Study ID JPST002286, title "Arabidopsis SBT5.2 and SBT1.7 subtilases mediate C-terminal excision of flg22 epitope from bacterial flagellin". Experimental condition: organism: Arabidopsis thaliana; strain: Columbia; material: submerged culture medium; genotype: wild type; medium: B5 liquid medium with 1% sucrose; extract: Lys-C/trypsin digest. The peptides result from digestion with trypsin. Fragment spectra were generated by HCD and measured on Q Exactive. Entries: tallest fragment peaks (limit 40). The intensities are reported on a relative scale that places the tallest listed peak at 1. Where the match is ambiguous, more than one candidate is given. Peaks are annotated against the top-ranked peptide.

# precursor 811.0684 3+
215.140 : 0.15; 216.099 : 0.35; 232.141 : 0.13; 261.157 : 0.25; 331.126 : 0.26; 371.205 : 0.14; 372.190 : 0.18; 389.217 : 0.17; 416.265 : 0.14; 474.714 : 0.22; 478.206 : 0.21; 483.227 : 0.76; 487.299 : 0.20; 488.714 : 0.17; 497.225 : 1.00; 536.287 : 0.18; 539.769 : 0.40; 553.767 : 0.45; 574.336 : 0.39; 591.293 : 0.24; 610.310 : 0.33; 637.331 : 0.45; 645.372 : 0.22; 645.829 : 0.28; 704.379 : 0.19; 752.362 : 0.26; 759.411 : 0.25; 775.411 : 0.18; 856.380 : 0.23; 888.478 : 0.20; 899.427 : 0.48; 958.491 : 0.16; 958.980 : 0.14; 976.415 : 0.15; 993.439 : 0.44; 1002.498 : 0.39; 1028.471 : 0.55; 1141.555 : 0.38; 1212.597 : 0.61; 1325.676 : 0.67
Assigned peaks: 261.16 y2+, 389.22 y3+, 536.29 y4+, 637.33 y5+, 752.36 y6+, 899.43 y7+, 1028.47 y8+, 1141.56 y9+, 1212.60 y10+, 1325.68 y11+, 958.49 y16++, 216.10 b2+, 331.13 b3+, 856.38 b8+, 993.44 b9+, 497.23 b9++, 553.77 b10++, 610.31 b11++, 645.83 b12++, 371.21 y3-H2O+, 372.19 y3-NH3+, 976.42 b9-NH3+, 488.71 b9-NH3++, 478.21 internal PENH, 591.29 internal PENHI, 704.38 internal PENHIL
Peptide candidates:
1. TNDGKPENHILAIEFDTFQNK | 99%
PTMs: none; Molecular formula: C107H163N29O36; Error: +0.7 ppm; Share of listed intensity explained: 70%; Bond coverage: 15 of 20; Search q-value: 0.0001; Residues the ladder does not order: T1-N2, G4-K5, P6-N8, N20-K21